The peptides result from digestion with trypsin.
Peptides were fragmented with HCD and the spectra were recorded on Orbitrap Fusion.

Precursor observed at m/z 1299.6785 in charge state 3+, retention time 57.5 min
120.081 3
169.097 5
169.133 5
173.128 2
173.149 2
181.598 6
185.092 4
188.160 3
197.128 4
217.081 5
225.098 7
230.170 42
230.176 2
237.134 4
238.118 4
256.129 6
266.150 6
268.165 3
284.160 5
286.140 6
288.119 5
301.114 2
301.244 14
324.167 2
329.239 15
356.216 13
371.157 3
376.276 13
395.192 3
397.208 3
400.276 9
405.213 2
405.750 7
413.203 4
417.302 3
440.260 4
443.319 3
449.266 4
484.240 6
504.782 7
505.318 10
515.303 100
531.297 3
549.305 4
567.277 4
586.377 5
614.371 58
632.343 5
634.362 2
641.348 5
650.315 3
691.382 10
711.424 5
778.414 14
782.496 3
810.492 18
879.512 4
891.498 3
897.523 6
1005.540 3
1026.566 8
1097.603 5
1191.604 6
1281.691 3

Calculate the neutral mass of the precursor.
The m/z less the proton mass (1.00728), all multiplied by 3, is 3896.014 Da.

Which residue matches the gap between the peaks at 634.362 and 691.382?
The peaks are 57.020 apart, matching glycine (G) with residue mass 57.021.

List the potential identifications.
[+229.1629]-VADVPVSEATTVLGDVHSPAVEGFVGENISGEEK[+229.1629] - 99%

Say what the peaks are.
120.081 -> imm(F), 169.097 -> int(PA), 169.133 -> int(VP-CO), 185.092 -> int(SP), 197.128 -> int(VP), 217.081 -> int(SE), 225.098 -> int(HS), 230.170 -> intact tag, 237.134 -> int(VH), 238.118 -> int(SPA-H2O), 256.129 -> int(SPA), 266.150 -> int(PVS-H2O), 268.165 -> int(PAV), 284.160 -> int(PVS), 286.140 -> int(ADV), 288.119 -> int(SEA), 301.114 -> int(GEN), 301.244 -> a1, 324.167 -> int(VHS), 329.239 -> b1, 376.276 -> y1, 397.208 -> int(PAVE), 400.276 -> b2, 413.203 -> int(PVSE), 484.240 -> int(PVSEA), 505.318 -> y2, 515.303 -> b3, 586.377 -> a4, 614.371 -> b4, 634.362 -> y3, 691.382 -> y4, 711.424 -> b5, 778.414 -> y5, 782.496 -> a6, 810.492 -> b6, 879.512 -> b7-H2O, 891.498 -> y6, 897.523 -> b7, 1005.540 -> y7, 1026.566 -> b8, 1097.603 -> b9, 1191.604 -> y9, 1281.691 -> b11-H2O

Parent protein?
Microtubule-associated protein 2 (Map2, P15146), residues 380 to 413.